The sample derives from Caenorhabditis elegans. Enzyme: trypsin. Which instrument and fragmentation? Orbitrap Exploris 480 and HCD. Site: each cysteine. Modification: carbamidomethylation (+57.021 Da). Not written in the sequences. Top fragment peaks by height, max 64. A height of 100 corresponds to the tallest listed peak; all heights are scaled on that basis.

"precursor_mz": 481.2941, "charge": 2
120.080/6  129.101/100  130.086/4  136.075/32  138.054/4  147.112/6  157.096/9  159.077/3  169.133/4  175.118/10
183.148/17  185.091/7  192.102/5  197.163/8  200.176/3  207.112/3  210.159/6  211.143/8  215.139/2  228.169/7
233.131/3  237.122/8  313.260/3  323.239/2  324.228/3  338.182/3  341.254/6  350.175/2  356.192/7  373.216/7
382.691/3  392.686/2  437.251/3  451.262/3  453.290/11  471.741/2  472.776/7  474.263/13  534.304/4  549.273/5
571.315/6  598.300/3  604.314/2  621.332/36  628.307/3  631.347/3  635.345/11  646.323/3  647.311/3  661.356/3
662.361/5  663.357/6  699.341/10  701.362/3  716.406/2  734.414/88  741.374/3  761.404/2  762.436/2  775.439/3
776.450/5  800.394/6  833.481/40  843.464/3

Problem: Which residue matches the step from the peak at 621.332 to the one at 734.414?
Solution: The peaks are 113.082 apart, matching leucine or isoleucine (L/I) with residue mass 113.084.

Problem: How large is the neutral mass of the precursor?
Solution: Take the m/z, subtract 1.00728, multiply what remains by 2, and you get 960.574 Da.

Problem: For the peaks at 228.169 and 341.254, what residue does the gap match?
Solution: Subtraction gives 113.085, which matches the residue mass of leucine or isoleucine (L/I) (113.084).

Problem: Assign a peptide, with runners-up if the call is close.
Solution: KVIFTPTR, probability 99%

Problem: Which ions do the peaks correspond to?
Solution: y1 (175.118), y3 (373.216), y4 (474.263), y5 (621.332), y6 (734.414), y7 (833.481), b2 (228.169), b3 (341.254), y3-NH3 (356.192), y6-H2O (716.406), b2-H2O (210.159), b2-NH3 (211.143), b3-H2O (323.239), b3-NH3 (324.228), a2 (200.176), a3 (313.260), prec-NH3²⁺ (472.776), imm(F) (120.080)

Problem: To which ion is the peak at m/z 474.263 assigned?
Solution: m/z 474.263 is y4: the last 4 residues (TPTR), charge 1+.

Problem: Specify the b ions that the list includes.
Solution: b2 and b3.

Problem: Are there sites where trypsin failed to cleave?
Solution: Yes: after K1 (1 in all).